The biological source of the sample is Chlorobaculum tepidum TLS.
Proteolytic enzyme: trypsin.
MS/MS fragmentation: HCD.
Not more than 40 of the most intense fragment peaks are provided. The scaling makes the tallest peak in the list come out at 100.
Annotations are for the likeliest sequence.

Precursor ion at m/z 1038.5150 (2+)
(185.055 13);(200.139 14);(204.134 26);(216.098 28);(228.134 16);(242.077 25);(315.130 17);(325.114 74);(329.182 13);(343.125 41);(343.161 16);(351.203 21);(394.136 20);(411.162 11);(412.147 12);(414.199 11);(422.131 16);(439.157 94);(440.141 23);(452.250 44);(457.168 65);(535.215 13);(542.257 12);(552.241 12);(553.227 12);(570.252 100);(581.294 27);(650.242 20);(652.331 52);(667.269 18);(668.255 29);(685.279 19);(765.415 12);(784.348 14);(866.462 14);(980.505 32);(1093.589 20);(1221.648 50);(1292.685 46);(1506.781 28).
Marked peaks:
b6 570.252
b5-H2O 439.157
b4-H2O 325.114
b5 457.168
y6 652.331
y12 1221.648
y13 1292.685
y4 452.250
b4 343.125
y9 980.505
b7-NH3 668.255
y15 1506.781
internal TN 216.098
y5 581.294
y2 204.134
b3 242.077
b5-NH3 440.141
y3 351.203
y10 1093.589
b7 685.279
b7-H2O 667.269
a4 315.130
internal NID 343.161
internal NI 228.134
b8 784.348
y8 866.462
internal NI-CO 200.139
b2 185.055
internal TNI 329.182
b6-NH3 553.227
a6 542.257
b6-H2O 552.241
y7 765.415
Plausible peptides:
#1 SN[-17.0265]GTNIDVAGAINTLAETFGK	70%